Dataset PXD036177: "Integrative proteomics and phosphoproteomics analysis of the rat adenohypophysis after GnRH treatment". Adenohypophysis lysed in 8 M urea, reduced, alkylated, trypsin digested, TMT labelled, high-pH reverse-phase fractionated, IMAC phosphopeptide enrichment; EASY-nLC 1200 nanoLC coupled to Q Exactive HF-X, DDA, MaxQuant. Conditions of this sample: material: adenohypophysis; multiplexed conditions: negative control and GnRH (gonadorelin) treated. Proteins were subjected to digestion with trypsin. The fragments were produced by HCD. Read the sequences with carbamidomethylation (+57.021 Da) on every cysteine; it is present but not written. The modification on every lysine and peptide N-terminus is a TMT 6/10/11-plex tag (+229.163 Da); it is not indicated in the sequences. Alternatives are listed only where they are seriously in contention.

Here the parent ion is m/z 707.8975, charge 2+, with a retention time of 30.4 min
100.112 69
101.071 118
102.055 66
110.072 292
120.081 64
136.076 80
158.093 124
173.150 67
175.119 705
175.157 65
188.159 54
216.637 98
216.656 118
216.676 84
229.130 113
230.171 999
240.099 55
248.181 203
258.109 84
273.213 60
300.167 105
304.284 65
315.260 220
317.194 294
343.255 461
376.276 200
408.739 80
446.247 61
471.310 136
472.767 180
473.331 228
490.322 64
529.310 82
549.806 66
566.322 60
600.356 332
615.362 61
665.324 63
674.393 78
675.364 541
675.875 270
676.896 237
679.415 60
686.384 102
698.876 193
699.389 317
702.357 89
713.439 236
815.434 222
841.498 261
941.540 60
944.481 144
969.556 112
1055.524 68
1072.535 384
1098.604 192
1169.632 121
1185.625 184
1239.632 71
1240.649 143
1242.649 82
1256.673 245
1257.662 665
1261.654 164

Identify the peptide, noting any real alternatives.
LQELQQEAAR, confident, 99%

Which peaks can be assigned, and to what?
101.071 is immonium Q; 102.055 is immonium E; 158.093 is y1-17; 175.119 is y1; 229.130 is y2-17; 230.171 is cleaved tag; 240.099 is int. QE-18; 258.109 is int. QE; 300.167 is y3-17; 315.260 is a1; 317.194 is y3; 343.255 is b1; 471.310 is b2; 600.356 is b3; 699.389 is p-17^2; 702.357 is y6; 713.439 is b4; 815.434 is y7; 841.498 is b5; 944.481 is y8; 969.556 is b6; 1055.524 is y9-17; 1072.535 is y9; 1098.604 is b7; 1169.632 is b8

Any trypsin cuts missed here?
None present.